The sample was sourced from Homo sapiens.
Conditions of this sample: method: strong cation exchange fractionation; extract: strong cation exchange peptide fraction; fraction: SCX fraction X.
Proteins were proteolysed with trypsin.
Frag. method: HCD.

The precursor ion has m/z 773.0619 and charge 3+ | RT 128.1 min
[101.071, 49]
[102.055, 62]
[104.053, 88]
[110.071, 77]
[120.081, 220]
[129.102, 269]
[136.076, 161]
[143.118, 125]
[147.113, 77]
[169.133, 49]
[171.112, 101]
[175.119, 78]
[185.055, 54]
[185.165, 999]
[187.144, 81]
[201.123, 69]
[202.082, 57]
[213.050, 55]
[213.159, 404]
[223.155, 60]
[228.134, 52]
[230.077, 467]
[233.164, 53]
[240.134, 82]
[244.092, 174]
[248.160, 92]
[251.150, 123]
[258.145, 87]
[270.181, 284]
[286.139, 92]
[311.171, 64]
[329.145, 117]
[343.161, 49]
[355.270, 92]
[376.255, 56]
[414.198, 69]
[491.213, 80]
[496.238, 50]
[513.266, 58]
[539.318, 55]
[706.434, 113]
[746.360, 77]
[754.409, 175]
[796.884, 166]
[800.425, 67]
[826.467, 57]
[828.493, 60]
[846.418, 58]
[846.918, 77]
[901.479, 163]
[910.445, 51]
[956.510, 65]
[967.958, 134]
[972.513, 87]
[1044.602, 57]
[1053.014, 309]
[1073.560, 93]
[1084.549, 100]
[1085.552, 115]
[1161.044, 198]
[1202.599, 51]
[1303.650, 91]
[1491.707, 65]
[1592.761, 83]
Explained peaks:
147.113	y1
248.160	y2
376.255	y3
539.318	y4
754.409	y7
901.479	y8
972.513	y9
1073.560	y10
1202.599	y11
1303.650	y12
1491.707	y14
746.360	y14^2
1592.761	y15
796.884	y15^2
846.418	y16^2
910.445	y17^2
967.958	y18^2
1053.014	y20^2
213.159	b2
270.181	b3
826.467	b8
129.102	y1-H2O
185.165	a2
143.118	int. GL-CO
171.112	int. GL
201.123	int. VT
228.134	int. QV
240.134	int. VTG-H2O
244.092	int. DQ
258.145	int. VTG
286.139	int. GLD
343.161	int. DQV
414.198	int. GLDQ
101.071	Imm-Q
102.055	Imm-E
104.053	Imm-M
120.081	Imm-F
136.076	Imm-Y
846.918	y16^2 M+1
Possible sequences:
1. IVGLDQVTGMTETAFGSAYKTK | 99%
PTMs: none
Chemical formula: C102H165N25O34S
Explained intensity: 70%
Bond coverage: 17 of 21
Organism: Homo sapiens
Residues whose order the peaks leave open: I1-V2, G9-M10, G16-A18